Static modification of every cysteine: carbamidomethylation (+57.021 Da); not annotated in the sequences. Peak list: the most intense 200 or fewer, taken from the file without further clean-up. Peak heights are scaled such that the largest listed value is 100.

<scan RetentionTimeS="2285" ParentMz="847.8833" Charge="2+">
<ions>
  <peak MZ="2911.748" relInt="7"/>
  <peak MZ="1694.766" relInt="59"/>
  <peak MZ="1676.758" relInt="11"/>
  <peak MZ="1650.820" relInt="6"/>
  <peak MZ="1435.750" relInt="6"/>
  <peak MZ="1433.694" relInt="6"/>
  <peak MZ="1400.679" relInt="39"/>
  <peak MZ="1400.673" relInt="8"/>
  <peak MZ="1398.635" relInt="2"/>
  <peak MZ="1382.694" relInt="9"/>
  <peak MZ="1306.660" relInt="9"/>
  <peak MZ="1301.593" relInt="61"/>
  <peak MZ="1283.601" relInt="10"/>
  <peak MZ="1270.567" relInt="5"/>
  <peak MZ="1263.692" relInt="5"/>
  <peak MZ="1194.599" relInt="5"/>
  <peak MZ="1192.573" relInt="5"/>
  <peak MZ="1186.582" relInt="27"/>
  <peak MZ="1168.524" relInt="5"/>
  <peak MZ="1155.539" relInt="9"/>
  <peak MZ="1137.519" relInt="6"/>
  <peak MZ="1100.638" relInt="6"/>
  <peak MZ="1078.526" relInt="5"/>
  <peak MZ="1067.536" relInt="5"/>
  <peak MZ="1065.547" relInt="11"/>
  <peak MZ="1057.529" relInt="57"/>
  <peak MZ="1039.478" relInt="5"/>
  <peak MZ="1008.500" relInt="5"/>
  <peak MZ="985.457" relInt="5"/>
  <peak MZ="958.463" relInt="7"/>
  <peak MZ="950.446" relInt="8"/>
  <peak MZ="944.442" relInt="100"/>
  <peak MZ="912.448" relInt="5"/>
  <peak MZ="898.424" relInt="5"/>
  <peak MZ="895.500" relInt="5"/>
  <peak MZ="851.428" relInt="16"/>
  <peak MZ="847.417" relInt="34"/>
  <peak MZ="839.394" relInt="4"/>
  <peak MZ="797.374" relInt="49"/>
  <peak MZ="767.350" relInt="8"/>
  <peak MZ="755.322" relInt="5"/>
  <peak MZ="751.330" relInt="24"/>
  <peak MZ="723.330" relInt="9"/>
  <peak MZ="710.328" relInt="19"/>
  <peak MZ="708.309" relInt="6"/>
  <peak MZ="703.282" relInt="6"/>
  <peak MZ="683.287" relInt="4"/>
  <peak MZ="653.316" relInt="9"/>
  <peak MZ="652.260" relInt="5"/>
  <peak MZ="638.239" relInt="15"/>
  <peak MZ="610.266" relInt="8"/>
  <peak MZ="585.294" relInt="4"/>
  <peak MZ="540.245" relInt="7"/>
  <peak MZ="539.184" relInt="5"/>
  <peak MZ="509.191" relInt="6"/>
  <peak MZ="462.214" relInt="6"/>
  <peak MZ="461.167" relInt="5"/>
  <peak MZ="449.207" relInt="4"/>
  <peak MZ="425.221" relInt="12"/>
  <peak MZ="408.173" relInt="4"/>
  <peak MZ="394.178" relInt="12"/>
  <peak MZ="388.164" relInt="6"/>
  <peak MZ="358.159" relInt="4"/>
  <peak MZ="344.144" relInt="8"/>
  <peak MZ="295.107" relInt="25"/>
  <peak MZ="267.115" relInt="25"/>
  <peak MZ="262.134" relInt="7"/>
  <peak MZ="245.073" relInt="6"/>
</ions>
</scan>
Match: MYVDEIFSGLDYSR - 99%
Modified residues: none; Calculated mass: 1693.7658 Da; Precursor error: -8.1 ppm; Explained intensity: 69%; Protein match: GTP cyclohydrolase 1 (folE, A6TBN8); Location: 70-83; Neutral mass: 1693.752 Da; Residues the ladder does not order: M1-Y2, Y12-R14
Fragment matches: y(3)+ +YSR (425.22), y(4)+ +D (540.25), y(5)+ +L (653.32), y(6)+ +G (710.33), y(7)+ +S (797.37), y(8)+ +F (944.44), y(9)+ +I (1057.53), y(10)+ +E (1186.58), y(11)+ +D (1301.59), y(12)+ +V (1400.67), b(2)+ +MY (295.11), b(3)+ +V (394.18), b(4)+ +D (509.19), b(5)+ +E (638.24), b(6)+ +I (751.33), b(7)+ +F (898.42), b(8)+ +S (985.46), b(10)+ +GL (1155.54), b(11)+ +D (1270.57), y(3)-NH3+ (408.17), y(9)-H2O+ (1039.48), y(10)-H2O+ (1168.52), y(10)-NH3++ (585.29), y(11)-H2O+ (1283.60), y(12)-H2O+ (1382.69), b(10)-H2O+ (1137.52), a(2)+ (267.12), a(6)+ (723.33), precursor-NH3++ (839.39), precursor+ (1694.77), internal-DE (245.07), internal-VDE (344.14), internal-DEI (358.16), internal-GLDY (449.21)

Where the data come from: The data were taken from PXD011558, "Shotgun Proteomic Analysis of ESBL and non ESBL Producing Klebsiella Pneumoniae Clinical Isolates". Sample from Klebsiella pneumoniae subsp. pneumoniae KP5-1. Proteins reduced with DTT, alkylated with iodoacetamide and digested overnight with trypsin at 37°C; analysed by shotgun LC-MS/MS on a TripleTOF 5600. Digested with trypsin. Instrument: TripleTOF 5600.